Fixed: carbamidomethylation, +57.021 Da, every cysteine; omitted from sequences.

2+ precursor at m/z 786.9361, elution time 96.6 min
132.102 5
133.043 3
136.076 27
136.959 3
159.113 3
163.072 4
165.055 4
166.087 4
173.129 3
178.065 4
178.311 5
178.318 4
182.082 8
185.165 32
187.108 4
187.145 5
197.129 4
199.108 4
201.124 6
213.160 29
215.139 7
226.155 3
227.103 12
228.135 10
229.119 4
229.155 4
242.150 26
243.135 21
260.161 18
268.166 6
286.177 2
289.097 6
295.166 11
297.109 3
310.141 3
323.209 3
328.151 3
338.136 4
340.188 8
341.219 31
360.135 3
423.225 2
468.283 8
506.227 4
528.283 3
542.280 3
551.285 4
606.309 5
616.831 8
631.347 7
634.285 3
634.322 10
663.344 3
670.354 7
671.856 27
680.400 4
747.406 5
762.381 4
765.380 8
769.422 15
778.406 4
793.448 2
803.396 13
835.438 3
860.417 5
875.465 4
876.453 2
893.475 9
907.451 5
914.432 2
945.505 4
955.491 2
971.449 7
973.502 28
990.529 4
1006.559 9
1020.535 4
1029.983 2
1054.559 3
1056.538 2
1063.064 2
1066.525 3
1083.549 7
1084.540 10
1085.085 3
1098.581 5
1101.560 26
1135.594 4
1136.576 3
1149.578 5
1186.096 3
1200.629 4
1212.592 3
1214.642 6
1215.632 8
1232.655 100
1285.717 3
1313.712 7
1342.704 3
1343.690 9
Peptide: IVQPELKYGDGIQL
How sure: 99%
Close rivals: none close
PTMs: none | Formula: C72H117N17O22 | Monoisotopic mass: 1571.8559 Da | Share of listed intensity explained: 57% | Bond coverage: 9 of 13 | Protein match: Desmoplakin (DSP, P15924) | Organism: Homo sapiens | Observed mass: 1571.858 Da | Residues the ladder does not order: I1-V2, Y8-G11
Annotated peaks: y1 (132.102), y2 (260.161), y7 (765.380), y8 (893.475), y9 (1006.559), y10 (1135.594), y11 (1232.655), y11++ (616.831), b2 (213.160), b3 (341.219), b6 (680.400), b11 (1200.629), b12 (1313.712), y2-H2O (242.150), y2-NH3 (243.135), y8-H2O (875.465), y8-NH3 (876.453), y11-H2O (1214.642), y11-NH3 (1215.632), y12-H2O (1342.704), y12-NH3 (1343.690), y12-H2O++ (671.856), b3-H2O (323.209), a2 (185.165), a12 (1285.717), int. PE-CO (199.108), int. PE (227.103), int. VQ (228.135), int. PEL (340.188), int. PELK (468.283), int. PELKY (631.347), Imm-Y (136.076)

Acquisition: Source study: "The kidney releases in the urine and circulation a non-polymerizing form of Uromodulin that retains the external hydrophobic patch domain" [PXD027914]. The sample originates from Homo sapiens. Sample details: method: Orbitrap Fusion Lumos, chymotrypsin digest, EThcD. The digest was prepared with chymotrypsin. Frag. method: HCD.